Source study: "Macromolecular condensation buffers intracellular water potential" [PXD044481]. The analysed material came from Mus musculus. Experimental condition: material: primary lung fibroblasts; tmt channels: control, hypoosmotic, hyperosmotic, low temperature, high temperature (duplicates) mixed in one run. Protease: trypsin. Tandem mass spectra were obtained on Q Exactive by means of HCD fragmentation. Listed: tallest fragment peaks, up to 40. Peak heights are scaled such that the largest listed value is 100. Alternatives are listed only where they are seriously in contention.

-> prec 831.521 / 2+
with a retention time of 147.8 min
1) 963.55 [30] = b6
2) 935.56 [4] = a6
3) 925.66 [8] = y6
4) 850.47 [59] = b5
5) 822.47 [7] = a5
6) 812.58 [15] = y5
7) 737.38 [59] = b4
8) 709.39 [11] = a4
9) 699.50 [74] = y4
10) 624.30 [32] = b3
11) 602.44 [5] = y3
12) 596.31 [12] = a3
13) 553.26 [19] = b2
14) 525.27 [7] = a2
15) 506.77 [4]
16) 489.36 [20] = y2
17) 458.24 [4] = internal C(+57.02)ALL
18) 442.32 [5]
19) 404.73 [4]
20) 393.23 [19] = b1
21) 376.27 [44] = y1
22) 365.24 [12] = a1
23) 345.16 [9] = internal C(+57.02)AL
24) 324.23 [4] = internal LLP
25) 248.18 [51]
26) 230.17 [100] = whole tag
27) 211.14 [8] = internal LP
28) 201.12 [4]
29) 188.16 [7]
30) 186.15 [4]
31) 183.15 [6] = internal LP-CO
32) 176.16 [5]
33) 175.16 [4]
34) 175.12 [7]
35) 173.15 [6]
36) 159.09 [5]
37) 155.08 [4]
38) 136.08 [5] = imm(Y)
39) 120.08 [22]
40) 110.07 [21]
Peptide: (+229.16)-YC(+57.02)ALLLPLLK(+229.16), 99%
Elemental formula: C74[13C]8H138N14[15N]2O17S; Intensity explained: 79%; Protein match: Translation initiation factor eIF2B subunit epsilon (Eif2b5, Q8CHW4); Residues: 613-622; Taxon: Mus musculus; Observed mass: 1661.027 Da; Stretches of unproven order: none